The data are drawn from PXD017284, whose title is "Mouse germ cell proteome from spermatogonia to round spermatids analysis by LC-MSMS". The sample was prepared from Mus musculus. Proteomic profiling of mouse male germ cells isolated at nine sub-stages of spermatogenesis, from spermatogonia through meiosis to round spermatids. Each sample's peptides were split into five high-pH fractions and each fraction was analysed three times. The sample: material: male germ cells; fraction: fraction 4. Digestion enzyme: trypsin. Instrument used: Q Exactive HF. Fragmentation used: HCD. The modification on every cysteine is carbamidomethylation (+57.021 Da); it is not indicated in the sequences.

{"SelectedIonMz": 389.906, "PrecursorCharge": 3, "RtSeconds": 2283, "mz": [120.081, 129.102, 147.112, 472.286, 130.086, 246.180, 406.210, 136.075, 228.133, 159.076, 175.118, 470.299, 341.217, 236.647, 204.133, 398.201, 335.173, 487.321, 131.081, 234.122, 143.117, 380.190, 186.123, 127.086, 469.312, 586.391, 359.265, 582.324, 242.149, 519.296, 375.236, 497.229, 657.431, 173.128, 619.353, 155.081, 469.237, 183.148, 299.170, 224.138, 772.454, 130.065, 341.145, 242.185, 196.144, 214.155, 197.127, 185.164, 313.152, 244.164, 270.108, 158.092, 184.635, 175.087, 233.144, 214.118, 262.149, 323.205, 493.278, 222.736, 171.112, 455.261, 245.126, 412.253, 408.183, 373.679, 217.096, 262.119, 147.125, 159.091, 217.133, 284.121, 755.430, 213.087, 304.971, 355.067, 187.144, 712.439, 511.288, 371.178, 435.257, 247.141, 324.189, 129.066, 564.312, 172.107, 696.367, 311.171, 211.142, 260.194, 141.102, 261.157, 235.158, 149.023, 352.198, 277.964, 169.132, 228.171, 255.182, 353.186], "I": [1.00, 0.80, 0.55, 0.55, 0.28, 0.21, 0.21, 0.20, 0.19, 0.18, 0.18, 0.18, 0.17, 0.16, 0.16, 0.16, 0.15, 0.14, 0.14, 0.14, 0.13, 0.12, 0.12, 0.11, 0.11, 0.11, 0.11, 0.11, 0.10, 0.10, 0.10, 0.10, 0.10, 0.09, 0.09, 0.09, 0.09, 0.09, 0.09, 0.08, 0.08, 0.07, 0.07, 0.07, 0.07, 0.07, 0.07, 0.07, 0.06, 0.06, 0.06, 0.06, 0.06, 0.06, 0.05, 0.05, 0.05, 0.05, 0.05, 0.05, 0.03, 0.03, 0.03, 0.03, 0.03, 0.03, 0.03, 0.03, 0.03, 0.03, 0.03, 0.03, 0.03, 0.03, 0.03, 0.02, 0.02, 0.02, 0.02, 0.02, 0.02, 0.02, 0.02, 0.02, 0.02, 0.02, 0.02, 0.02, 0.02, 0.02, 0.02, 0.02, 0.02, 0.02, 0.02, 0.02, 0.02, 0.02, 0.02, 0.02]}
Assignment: IKGPN(+0.98)AVQLVK
Chance of being right: 99%
Competing matches: nothing close
Chemical formula: C53H94N14O15; Monoisotopic mass: 1166.7023 Da; Bonds covered: 9 of 10; From protein: E3 ubiquitin-protein ligase HUWE1 (Huwe1, Q7TMY8); Residues: 1916-1926; Precursor neutral mass: 1166.696 Da
Fragment annotation: y1-H2O (129.102), y1 (147.112), y1-NH3 (130.086), y2 (246.180), y4-NH3 (470.299), int. VQL (341.217), int. KGPN(+0.98) (398.201), y4 (487.321), y4-H2O (469.312), y5 (586.391), y3 (359.265), b6 (582.324), y10-NH3++ (519.296), y6 (657.431), int. AVQ (299.170), y7 (772.454), int. GPN(+0.98)A (341.145), b2 (242.185), y4++ (244.164), int. GPN(+0.98) (270.108), b5-H2O (493.278), y9-NH3++ (455.261), int. AVQL (412.253), int. PN(+0.98)A (284.121), y7-NH3 (755.430), b5 (511.288), y8++ (435.257), b5-H2O++ (247.141), b6-H2O (564.312), b3-H2O++ (141.102), y2-H2O (228.171)